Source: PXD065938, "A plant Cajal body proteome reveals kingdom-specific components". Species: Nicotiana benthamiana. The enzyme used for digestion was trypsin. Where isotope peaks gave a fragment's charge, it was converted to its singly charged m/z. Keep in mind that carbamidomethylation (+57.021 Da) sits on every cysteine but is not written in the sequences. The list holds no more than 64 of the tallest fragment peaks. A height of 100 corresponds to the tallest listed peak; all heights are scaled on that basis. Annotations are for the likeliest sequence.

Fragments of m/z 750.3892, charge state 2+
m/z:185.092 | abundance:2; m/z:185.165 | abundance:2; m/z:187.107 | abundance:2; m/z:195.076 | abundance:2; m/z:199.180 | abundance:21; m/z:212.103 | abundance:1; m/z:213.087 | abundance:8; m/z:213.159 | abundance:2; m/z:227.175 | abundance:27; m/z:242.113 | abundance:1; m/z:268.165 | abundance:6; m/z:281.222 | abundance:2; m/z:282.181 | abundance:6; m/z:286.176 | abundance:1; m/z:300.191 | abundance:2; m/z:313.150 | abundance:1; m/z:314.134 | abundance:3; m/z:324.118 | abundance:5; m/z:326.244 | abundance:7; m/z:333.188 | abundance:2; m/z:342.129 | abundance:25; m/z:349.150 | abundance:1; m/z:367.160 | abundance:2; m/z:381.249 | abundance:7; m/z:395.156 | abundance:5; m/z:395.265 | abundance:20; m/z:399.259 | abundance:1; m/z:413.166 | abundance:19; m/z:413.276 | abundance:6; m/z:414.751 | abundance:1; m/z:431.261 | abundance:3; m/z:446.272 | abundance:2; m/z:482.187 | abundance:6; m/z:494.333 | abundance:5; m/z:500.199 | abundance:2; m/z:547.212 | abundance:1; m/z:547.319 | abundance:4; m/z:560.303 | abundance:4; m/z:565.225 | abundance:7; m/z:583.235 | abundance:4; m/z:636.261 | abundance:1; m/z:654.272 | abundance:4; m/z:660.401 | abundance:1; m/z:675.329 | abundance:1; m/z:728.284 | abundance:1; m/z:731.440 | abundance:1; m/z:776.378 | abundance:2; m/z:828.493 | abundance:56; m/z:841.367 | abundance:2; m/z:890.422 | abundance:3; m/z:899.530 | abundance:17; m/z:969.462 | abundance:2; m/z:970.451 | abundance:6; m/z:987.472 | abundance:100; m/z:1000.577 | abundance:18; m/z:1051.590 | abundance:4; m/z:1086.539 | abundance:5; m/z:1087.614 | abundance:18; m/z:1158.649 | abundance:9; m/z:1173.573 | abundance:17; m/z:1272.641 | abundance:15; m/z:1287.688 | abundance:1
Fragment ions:
431.261: y4
560.303: y5
675.329: y6
776.378: y7
890.422: y8
987.472: y9
1086.539: y10
1173.573: y11
1272.641: y12
969.462: y9-H2O
970.451: y9-NH3
268.165: VSV-H2O internal
286.176: VSV internal
313.150: PNT internal
Candidate peptides:
1) INVSVPNTDEGNLK (very high, 99%)
Modifications: none | Elemental formula: C63H106N18O24 | Share of listed intensity explained: 32% | Backbone bonds with an ion: 9 of 13